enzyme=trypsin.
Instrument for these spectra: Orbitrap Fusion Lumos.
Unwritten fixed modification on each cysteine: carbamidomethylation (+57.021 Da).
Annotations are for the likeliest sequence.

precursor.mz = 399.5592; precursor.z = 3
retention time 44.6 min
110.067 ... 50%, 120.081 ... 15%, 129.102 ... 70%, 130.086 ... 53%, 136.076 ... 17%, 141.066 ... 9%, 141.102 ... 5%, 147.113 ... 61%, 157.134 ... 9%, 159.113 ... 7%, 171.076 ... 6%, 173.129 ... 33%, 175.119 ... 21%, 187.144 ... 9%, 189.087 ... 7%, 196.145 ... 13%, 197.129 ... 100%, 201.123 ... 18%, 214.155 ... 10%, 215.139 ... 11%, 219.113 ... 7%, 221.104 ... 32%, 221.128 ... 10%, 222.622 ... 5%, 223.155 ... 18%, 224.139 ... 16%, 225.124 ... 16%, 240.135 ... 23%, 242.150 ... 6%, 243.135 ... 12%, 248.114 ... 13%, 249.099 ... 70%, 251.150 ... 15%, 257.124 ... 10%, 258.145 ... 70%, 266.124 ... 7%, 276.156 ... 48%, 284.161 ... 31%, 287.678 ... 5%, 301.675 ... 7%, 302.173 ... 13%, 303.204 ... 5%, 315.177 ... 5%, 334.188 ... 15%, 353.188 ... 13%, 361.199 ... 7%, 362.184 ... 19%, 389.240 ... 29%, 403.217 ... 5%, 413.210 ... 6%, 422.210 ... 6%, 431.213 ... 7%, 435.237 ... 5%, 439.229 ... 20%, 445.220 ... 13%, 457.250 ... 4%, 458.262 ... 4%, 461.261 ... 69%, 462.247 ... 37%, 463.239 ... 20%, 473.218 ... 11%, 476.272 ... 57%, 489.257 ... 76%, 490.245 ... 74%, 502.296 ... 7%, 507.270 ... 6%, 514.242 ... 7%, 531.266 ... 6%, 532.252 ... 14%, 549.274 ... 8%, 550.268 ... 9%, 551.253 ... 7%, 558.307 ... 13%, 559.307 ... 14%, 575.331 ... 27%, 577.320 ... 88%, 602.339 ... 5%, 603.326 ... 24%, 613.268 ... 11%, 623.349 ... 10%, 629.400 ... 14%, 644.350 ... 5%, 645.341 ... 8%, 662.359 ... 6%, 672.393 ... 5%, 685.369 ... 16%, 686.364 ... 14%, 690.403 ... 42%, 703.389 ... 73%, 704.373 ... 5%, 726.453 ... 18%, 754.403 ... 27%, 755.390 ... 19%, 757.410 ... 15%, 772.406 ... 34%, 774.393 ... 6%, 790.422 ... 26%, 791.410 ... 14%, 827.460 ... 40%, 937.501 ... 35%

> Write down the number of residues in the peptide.
Peptide length = 10 residues.

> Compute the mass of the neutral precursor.
Multiplying (m/z − 1.00728) by 3 gives a neutral mass of 1195.656 Da.

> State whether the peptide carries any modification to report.
No reportable modification.

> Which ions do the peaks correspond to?
147.11 → y1
276.16 → y2
389.24 → y3
476.27 → y4
577.32 → y5
690.40 → y6
827.46 → y7
242.15 → b2
507.27 → b4
461.26 → b8++
129.10 → y1-H2O
130.09 → y1-NH3
258.15 → y2-H2O
458.26 → y4-H2O
559.31 → y5-H2O
672.39 → y6-H2O
224.14 → b2-H2O
225.12 → b2-NH3
489.26 → b4-H2O
490.25 → b4-NH3
602.34 → b5-H2O
603.33 → b5-NH3
301.68 → b5-H2O++
703.39 → b6-H2O
704.37 → b6-NH3
790.42 → b7-H2O
791.41 → b7-NH3
214.16 → a2
171.08 → internal TS-H2O
173.13 → internal SL-CO
187.14 → internal IT-CO
189.09 → internal TS
197.13 → internal IT-H2O
201.12 → internal SL
215.14 → internal IT
223.16 → internal HI-CO
243.14 → internal LE
251.15 → internal HI
266.12 → internal QH
284.16 → internal ITS-H2O
302.17 → internal ITS
431.21 → internal TSLE
439.23 → internal HITS

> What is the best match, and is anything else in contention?
QLQHITSLEK [99%]

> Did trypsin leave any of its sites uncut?
Missed cleavages: none.

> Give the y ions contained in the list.
y1, y2, y3, y4, y5, y6 and y7.

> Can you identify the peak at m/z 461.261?
The peak at m/z 461.261 is b8++: the first 8 residues (QLQHITSL), charge 2+.

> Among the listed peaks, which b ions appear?
b2, b4 and b8.